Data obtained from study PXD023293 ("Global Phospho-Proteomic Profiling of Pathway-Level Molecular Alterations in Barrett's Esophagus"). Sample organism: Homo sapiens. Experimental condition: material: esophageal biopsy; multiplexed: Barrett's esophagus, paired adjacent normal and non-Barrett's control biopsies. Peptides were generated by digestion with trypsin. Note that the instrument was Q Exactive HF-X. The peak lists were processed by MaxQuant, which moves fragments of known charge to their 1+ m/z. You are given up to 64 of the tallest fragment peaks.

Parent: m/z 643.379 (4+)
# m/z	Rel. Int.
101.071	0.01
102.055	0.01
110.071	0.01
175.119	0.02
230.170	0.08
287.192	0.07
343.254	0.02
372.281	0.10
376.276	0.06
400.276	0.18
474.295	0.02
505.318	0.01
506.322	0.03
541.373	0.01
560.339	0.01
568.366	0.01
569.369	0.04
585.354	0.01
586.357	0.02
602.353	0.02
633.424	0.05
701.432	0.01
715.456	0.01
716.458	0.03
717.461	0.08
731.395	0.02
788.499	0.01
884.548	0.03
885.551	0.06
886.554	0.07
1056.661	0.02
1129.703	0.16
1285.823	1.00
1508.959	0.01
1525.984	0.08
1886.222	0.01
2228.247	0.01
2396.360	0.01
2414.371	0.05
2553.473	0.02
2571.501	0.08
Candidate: (tmt)-IMQEEGQPLK(tmt)LPDTK(tmt)R
Estimated confidence: probable, 90%
Mods: a TMT 6/10/11-plex tag on the N-terminus, a TMT 6/10/11-plex tag on K10 and a TMT 6/10/11-plex tag on K15
Molecular formula: C105[13C]12H199N26[15N]3O32S
Matched intensity: 14%
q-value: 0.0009
Fragment annotation: 175.119 (y1), 633.424 (y3), 1525.984 (y9), 2228.247 (y15), 343.254 (b1), 474.295 (b2), 602.353 (b3), 731.395 (b4), 1508.959 (y9-NH3), 101.071 (immonium Q), 102.055 (immonium E), 230.170 (whole tag)